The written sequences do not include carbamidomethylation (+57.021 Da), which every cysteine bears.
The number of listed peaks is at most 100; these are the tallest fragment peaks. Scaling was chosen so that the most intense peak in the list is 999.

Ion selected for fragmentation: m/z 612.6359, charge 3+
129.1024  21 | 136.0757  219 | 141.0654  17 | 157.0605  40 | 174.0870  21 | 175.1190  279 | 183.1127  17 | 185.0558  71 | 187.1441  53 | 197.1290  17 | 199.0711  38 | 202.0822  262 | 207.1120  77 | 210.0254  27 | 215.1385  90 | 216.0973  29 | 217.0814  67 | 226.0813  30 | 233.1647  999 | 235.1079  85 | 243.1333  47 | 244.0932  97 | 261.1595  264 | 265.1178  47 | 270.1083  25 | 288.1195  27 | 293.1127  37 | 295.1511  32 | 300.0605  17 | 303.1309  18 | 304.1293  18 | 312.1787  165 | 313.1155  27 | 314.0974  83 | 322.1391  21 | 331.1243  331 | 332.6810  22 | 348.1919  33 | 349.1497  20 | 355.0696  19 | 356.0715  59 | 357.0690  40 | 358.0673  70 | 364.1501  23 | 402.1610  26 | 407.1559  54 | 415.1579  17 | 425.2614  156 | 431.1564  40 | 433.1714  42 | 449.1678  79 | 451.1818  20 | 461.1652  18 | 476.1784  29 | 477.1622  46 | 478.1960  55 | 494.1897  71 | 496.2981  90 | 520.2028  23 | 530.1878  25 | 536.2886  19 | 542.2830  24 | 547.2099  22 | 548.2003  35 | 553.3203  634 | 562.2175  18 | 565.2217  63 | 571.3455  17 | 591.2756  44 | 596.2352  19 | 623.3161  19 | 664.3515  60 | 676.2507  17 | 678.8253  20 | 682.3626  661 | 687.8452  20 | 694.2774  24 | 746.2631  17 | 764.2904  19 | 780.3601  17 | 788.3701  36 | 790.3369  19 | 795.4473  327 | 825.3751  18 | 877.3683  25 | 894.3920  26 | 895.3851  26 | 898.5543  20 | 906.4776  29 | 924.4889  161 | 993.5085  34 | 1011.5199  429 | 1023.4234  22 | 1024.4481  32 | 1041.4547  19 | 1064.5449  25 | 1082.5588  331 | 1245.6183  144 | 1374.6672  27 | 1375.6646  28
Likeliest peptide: LFSNEYASEIEGALHR - 0.99
PTMs: none
Chemical formula: C81H122N22O27
Precursor mass error: +0.5 ppm
Intensity explained: 84%
Bonds covered: 14 of 15
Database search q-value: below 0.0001
From protein: Uncharacterized protein (LtaPh_2706400, A0A640KK59)
Location: 530-545
Order taken from the database: L1-F2
Peaks accounted for: 136.0757 imm(Y), 174.0870 SN-CO internal, 175.1190 y1, 199.0711 SE-H2O internal, 202.0822 SN internal, 207.1120 FS-CO internal, 215.1385 EI-CO internal, 216.0973 NE-CO internal, 217.0814 SE internal, 226.0813 NE-H2O internal, 233.1647 a2, 235.1079 FS internal, 243.1333 EI internal, 244.0932 NE internal, 261.1595 b2, 265.1178 EY-CO internal, 270.1083 ASE-H2O internal, 288.1195 ASE internal, 293.1127 EY internal, 295.1511 y2-NH3, 304.1293 YAS-H2O internal, 312.1787 y2, 313.1155 SNE-H2O internal, 322.1391 YAS internal, 331.1243 SNE internal, 332.6810 y6-H2O^2, 348.1919 b3, 349.1497 FSN internal, 364.1501 EYA internal, 407.1559 NEY internal, 425.2614 y3, 451.1818 EYAS internal, 478.1960 FSNE internal, 494.1897 SNEY internal, 496.2981 y4, 536.2886 y5-NH3, 553.3203 y5, 591.2756 b5, 623.3161 y11^2, 664.3515 y6-H2O, 678.8253 y12-H2O^2, 682.3626 y6, 788.3701 y14^2, 795.4473 y7, 825.3751 b7, 894.3920 b8-H2O, 895.3851 b8-NH3, 906.4776 y8-H2O, 924.4889 y8, 993.5085 y9-H2O, 1011.5199 y9, 1041.4547 b9, 1064.5449 y10-H2O, 1082.5588 y10, 1245.6183 y11, 1374.6672 y12, 1375.6646 y12 isotope

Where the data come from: The study covers Leishmania tarentolae and Trypanosoma cruzi cruzi. Digestion: trypsin. Analysis was carried out on Q Exactive.